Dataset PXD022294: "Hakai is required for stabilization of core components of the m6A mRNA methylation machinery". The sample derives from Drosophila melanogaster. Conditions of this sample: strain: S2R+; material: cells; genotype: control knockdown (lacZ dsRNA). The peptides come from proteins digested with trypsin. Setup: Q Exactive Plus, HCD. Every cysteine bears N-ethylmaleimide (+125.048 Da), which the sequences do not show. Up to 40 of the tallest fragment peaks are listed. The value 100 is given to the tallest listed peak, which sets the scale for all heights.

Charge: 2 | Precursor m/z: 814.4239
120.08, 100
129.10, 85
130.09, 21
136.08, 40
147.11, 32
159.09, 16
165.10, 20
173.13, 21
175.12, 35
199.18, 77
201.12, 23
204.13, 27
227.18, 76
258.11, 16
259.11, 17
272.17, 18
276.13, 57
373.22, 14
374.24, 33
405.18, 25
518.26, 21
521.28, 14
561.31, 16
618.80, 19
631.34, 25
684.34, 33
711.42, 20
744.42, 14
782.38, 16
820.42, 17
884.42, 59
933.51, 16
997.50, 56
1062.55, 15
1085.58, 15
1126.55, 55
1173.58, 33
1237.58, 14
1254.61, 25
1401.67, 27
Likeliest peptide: ILFQELAEYM(+15.99)GLGK, 99%
Molecular formula: C75H118N16O22S
Calculated monoisotopic mass: 1626.8327 Da
Bond coverage: 10 of 13
Source protein: Pre-mRNA-splicing factor CWC22 homolog (ncm, Q9VJ87)
Precursor neutral mass: 1626.833 Da
Identified fragments: 147.11 (y1), 204.13 (y2), 521.28 (y5), 684.34 (y6), 884.42 (y8), 997.50 (y9), 1126.55 (y10), 1401.67 (y12), 227.18 (b2), 374.24 (b3), 631.34 (b5), 744.42 (b6), 1254.61 (b10), 129.10 (y1-H2O), 130.09 (y1-NH3), 820.42 (y8-CH4SO), 933.51 (y9-CH4SO), 1062.55 (y10-CH4SO), 618.80 (y11-H2O^2), 1237.58 (b10-NH3), 199.18 (a2), 258.11 (internal-QE), 276.13 (internal-FQ), 405.18 (internal-FQE), 518.26 (internal-LFQE), 120.08 (Imm-F), 136.08 (Imm-Y)